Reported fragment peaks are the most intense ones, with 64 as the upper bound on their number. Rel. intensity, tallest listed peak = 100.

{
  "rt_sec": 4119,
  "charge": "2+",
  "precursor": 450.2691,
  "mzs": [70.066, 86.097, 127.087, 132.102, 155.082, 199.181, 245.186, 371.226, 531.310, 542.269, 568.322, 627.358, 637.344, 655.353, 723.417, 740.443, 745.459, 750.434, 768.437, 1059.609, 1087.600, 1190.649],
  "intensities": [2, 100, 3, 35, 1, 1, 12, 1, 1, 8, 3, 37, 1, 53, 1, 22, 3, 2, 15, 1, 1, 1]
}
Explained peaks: 132.102: y1 | 745.459: y7 | 155.082: b2 | 568.322: b6 | 768.437: b8 | 750.434: b8-H2O | 127.087: a2 | 740.443: a8 | 70.066: P immonium | 86.097: L/I immonium
Possible peptides:
1) GPGTVRISL [more likely than not]
2) PGRLGSSLL [less likely]
3) GPGTVRSIL [less likely]
Neutral mass: 898.524 Da

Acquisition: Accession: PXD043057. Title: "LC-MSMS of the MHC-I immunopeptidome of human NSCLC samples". Origin (species): Homo sapiens. The sample: material: lung tumor tissue; clinical group: non-small cell lung carcinoma; extract: MHC class I immunoprecipitation (W6/32), eluted peptides. Digestion: none; peptides measured without protease treatment. Instrument of acquisition: orbitrap.